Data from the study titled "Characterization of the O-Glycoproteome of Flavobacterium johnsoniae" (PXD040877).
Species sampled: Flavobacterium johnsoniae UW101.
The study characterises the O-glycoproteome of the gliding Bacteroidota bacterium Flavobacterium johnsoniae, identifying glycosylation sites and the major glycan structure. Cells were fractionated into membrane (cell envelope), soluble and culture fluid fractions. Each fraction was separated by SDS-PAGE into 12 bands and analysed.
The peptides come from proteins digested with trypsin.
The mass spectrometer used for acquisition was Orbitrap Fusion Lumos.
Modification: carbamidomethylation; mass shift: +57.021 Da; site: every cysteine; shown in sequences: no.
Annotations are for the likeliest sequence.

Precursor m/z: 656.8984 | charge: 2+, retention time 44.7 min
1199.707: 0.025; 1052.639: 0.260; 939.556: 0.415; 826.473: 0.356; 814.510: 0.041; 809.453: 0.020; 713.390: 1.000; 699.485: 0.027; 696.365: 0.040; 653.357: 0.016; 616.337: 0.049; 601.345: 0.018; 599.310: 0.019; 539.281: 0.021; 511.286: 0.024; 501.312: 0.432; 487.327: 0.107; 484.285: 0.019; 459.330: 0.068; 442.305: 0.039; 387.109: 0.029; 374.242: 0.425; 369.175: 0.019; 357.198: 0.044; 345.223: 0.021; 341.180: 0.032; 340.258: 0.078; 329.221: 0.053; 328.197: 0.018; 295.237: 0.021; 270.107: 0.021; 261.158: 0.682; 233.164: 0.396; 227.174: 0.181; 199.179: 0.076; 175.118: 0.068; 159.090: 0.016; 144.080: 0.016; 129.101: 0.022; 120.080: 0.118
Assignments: 120.080 immonium F; 175.118 y1; 199.179 IL-CO internal; 227.174 IL internal; 233.164 a2; 261.158 b2; 270.107 PDG internal; 328.197 y3-NH3; 340.258 ILL internal; 345.223 y3; 357.198 y7(2+); 369.175 PDGV internal; 374.242 b3; 459.330 a4; 484.285 y5-NH3; 487.327 b4; 501.312 y5; 539.281 PDGVGL internal; 599.310 y6-NH3; 616.337 y6; 696.365 y7-NH3; 713.390 y7; 809.453 y8-NH3; 826.473 y8; 939.556 y9; 1052.639 y10; 1199.707 y11
Possible peptides: {"IFILLPDGVGLR": 0.99}
Modified residues: none | Elemental formula: C63H105N15O15 | Theoretical neutral mass: 1311.7915 Da | Mass error: -7.0 ppm | Intensity explained: 93% | Bonds covered: 9 of 11 | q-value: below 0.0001 | Stretches of unproven order: G8-V9, G10-L11